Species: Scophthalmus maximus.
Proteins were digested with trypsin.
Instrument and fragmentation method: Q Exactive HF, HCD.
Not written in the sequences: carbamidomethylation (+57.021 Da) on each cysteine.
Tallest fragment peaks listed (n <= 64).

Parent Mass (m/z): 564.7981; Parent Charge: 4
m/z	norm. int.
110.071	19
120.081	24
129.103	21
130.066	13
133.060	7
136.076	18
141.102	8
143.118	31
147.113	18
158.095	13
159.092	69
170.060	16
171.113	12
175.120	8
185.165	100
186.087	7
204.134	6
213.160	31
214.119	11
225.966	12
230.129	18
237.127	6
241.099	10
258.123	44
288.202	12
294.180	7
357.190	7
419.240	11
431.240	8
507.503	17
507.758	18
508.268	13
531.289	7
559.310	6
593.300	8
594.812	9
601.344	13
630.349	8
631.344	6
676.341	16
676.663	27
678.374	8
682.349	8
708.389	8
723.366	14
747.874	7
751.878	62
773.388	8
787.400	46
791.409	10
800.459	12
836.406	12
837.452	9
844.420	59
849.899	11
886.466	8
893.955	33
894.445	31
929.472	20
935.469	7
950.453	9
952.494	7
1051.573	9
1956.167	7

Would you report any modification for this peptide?
Nope.

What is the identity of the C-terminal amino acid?
Residue: lysine (K).

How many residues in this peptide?
Its length is 21 residues.

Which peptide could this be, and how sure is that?
VIWAVNAGGEAHVDVHGIHFK
ID confidence: 99%
Alternative assignments: none

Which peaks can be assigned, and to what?
a2 at 185.165, immonium W at 159.092, y14 2+ at 751.878, y16 2+ at 844.420, y15 2+ at 787.400, internal WA at 258.123, y17 2+ at 893.955, internal AV-CO at 143.118, b2 at 213.160, immonium F at 120.081, y1-H2O at 129.103, y18 2+ at 929.472, immonium H at 110.071, internal WA-CO at 230.129, y1 at 147.113, y13 2+ at 723.366, y5 at 601.344, internal AV at 171.113, y7 2+ at 419.240, internal VN at 214.119, y9 at 1051.573, y10 2+ at 594.812, y3 at 431.240, y8-NH3 at 935.469, internal NA at 186.087, internal WAV at 357.190, y8 at 952.494, y2 at 294.180

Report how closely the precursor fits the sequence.
The calculated m/z is 564.7973, so the error is +1.5 ppm.

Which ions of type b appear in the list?
b2.

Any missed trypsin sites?
Count: 0.